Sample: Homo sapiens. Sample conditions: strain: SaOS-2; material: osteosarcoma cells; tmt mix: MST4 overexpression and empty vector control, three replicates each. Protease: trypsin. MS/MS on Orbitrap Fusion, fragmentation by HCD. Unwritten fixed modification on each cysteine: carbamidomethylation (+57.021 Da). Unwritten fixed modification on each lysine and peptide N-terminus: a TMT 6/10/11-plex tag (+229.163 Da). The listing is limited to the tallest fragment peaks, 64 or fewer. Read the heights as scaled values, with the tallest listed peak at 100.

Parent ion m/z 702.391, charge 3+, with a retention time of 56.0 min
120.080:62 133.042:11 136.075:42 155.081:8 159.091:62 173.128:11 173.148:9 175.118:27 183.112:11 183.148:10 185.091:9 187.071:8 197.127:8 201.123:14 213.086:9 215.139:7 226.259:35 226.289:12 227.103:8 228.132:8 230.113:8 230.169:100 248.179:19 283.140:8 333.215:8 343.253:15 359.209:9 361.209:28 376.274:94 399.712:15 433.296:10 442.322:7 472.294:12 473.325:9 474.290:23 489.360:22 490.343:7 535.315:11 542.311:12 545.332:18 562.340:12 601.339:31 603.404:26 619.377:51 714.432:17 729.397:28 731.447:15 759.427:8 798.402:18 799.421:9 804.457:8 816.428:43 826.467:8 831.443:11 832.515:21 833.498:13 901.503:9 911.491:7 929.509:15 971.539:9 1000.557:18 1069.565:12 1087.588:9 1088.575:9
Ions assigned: 159.091 (immonium W); 230.169 (cleaved tag); 359.209 (b1); 376.274 (y1); 472.294 (b2); 489.360 (y2); 601.339 (b3); 603.404 (y3); 714.432 (y4-NH3); 729.397 (b4); 731.447 (y4); 816.428 (b5); 832.515 (y5); 911.491 (b6-H2O); 929.509 (b6); 1000.557 (b7); 1069.565 (b8-H2O); 1087.588 (b8); 1088.575 (y7-NH3)
Candidate sequences:
1) ELEQSLASWTQNLK | secure, 99%
Modifications: only the fixed ones
Share of listed intensity explained: 45%
Bond coverage: 13 of 13
From protein: Nesprin-2 (SYNE2, Q8WXH0)
Taxon: Homo sapiens
Observed mass: 2104.151 Da